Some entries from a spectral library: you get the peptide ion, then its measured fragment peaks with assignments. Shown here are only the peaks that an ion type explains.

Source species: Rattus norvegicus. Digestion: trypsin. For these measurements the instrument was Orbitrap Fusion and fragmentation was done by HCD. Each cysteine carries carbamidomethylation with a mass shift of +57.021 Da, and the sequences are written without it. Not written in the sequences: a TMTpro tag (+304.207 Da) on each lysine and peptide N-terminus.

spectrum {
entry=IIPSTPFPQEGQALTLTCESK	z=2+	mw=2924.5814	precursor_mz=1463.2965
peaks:
226.118 [0.05] "PQ internal"
268.129 [0.04] "PST-18 internal"
286.139 [0.02] "PST internal"
305.214 [0.17] "tag ion"
355.161 [0.05] "PQE internal"
390.303 [0.27] "a1"
412.181 [0.02] "PQEG internal"
418.298 [1.00] "b1"
451.320 [0.11] "y1"
470.240 [0.01] "PFPQ internal"
503.387 [0.09] "a2"
531.382 [0.67] "b2"
538.352 [0.09] "y2"
540.241 [0.03] "PQEGQ internal"
611.279 [0.02] "PQEGQA internal"
667.393 [0.05] "y3"
687.471 [0.01] "a4"
697.455 [0.02] "b4-18"
715.467 [0.05] "b4"
788.523 [0.02] "a5"
798.503 [0.05] "b5-18"
816.513 [0.10] "b5"
827.424 [0.09] "y4"
924.476 [0.02] "y14-18^2"
928.471 [0.11] "y5"
1032.642 [0.02] "a7"
1041.555 [0.05] "y6"
1060.636 [0.04] "b7"
1097.561 [0.01] "y17-17^2"
1142.604 [0.07] "y7"
1255.689 [0.03] "y8"
1326.726 [0.03] "y9"
1511.806 [0.02] "y11"
1640.861 [0.01] "y12"
}
Estimated confidence: confident, 99%

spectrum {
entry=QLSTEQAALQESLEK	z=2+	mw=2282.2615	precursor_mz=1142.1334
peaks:
305.215 [0.38] "tag ion"
405.278 [0.12] "a1"
433.273 [0.77] "b1"
451.320 [1.00] "y1"
546.357 [0.28] "b2"
580.362 [0.22] "y2"
633.389 [0.35] "b3"
693.447 [0.11] "y3"
706.445 [0.09] "a4"
734.436 [0.12] "b4"
780.478 [0.40] "y4"
863.479 [0.31] "b5"
909.520 [0.11] "y5"
991.539 [0.29] "b6"
1037.578 [0.27] "y6"
1062.575 [0.30] "b7"
1133.612 [0.38] "b8"
1221.698 [0.10] "y8"
1246.696 [0.11] "b9"
1292.738 [0.10] "y9"
}
Estimated confidence: confident, 99%

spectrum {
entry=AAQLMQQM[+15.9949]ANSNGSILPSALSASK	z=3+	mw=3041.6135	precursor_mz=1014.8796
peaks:
238.118 [0.14] "PSA-18 internal"
256.129 [0.13] "PSA internal"
260.106 [0.05] "MQ internal"
305.214 [0.16] "tag ion"
348.256 [0.05] "a1"
369.213 [0.09] "LPSA internal"
376.251 [0.20] "b1"
447.288 [0.15] "b2"
451.320 [0.49] "y1"
532.817 [0.08] "y8^2"
538.352 [0.44] "y2"
575.347 [0.38] "b3"
609.388 [0.32] "y3"
688.430 [0.48] "b4"
696.420 [0.51] "y4"
809.504 [0.18] "y5"
819.471 [0.34] "b5"
880.541 [0.11] "y6"
919.536 [0.05] "a6"
947.529 [0.28] "b6"
967.573 [0.09] "y7"
1046.616 [0.06] "y8-18"
1064.626 [1.00] "y8"
1075.587 [0.18] "b7"
1177.710 [0.16] "y9"
}
Estimated confidence: confident, 99%